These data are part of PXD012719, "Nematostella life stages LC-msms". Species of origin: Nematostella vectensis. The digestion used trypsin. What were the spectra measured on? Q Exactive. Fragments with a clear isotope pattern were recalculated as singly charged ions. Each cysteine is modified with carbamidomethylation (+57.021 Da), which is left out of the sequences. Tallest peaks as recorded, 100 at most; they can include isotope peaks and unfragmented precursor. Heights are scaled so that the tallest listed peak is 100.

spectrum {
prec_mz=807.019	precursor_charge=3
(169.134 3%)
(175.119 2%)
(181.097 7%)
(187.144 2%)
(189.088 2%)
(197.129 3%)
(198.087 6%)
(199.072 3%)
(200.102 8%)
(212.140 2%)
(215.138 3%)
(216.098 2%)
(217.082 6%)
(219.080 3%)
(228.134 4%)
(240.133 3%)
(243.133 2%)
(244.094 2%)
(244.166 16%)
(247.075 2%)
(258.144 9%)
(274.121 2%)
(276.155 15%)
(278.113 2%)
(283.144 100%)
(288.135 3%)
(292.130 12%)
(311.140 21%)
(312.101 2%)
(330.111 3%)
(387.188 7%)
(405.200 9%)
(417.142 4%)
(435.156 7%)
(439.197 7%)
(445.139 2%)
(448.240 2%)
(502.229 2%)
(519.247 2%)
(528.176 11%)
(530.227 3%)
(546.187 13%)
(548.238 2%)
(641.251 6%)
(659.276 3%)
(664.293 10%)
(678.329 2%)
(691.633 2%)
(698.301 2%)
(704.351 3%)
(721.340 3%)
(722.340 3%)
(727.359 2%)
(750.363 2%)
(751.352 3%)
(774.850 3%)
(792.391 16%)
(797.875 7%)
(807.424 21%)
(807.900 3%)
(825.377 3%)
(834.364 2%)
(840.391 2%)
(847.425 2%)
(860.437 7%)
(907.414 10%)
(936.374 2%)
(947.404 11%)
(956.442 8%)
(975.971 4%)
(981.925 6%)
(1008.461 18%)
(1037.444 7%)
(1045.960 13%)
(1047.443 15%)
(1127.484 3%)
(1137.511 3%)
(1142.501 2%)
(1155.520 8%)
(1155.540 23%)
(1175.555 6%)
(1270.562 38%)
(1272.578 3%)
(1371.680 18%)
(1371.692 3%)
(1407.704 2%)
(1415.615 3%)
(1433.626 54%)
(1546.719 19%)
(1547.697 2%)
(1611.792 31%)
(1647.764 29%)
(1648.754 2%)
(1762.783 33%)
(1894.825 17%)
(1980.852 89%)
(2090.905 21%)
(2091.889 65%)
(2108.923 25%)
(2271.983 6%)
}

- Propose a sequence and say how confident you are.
    FYQSMDTLYDFTDKCVEEK (99%)

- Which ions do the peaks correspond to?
  187.14 → internal TL-CO
189.09 → internal DT-CO
197.13 → internal TL-H2O
198.09 → internal QS-H2O
199.07 → internal DT-H2O
215.14 → internal TL
216.10 → internal QS
217.08 → internal DT
219.08 → internal SM
247.08 → internal MD
258.14 → y2-H2O
276.16 → y2
283.14 → a2
292.13 → internal YQ
311.14 → b2
387.19 → y3-H2O
405.20 → y3
435.16 → internal SMDT
439.20 → b3
664.29 → y5
792.39 → y6
907.41 → y7
947.40 → y15^2
981.93 → y16-H2O^2
1008.46 → y8
1045.96 → y17-H2O^2
1127.48 → y18-H2O^2
1137.51 → y9-H2O
1155.54 → y9
1270.56 → y10
1415.62 → y11-H2O
1433.63 → y11
1546.72 → y12
1647.76 → y13
1648.75 → y13+i
1762.78 → y14
1980.85 → y16
2090.91 → y17-H2O
2091.89 → y17-NH3
2108.92 → y17
2271.98 → y18